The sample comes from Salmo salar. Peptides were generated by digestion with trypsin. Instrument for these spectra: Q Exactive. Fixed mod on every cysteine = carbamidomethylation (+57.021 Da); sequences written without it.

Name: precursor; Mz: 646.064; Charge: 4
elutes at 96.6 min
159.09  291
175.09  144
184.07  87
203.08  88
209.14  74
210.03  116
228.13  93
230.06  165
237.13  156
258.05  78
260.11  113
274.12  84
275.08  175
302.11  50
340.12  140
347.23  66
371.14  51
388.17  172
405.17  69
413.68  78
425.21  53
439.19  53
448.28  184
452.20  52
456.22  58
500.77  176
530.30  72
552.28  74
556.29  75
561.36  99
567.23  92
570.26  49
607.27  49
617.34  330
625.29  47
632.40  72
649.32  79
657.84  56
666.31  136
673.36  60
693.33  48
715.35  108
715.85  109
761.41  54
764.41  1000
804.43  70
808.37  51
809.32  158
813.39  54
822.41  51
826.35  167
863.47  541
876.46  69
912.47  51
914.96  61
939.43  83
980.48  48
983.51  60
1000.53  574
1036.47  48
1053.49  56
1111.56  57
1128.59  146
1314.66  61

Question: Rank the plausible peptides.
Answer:
#1 CNLVHSDINVDWQHVFSQNLR: 99%

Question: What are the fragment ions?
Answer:
mz,ion
159.09,Imm-W
209.14,internal VH-CO
228.13,internal NL
237.13,internal VH
258.05,b2-NH3
274.12,internal DW-CO
275.08,b2
302.11,internal DW
340.12,internal HSD
371.14,b3-NH3
388.17,b3
405.17,b7-NH3++
413.68,b7++
439.19,internal VHSD
452.20,internal WQH
500.77,y8++
530.30,y4
556.29,y9-NH3++
607.27,b5-NH3
617.34,y5
649.32,y10-NH3++
657.84,y10++
715.35,y11++
715.85,y11++ isotope
764.41,y6
809.32,b7-NH3
813.39,y13-NH3++
826.35,b7
863.47,y7
939.43,b8
983.51,y8-NH3
1000.53,y8
1053.49,b9
1111.56,y9-NH3
1128.59,y9
1314.66,y10

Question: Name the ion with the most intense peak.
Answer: The peak at m/z 764.41 is assigned to y6, which represents the last 6 residues (FSQNLR), charge 1+.

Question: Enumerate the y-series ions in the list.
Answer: y4, y5, y6, y7, y8, y9, y10 and y11.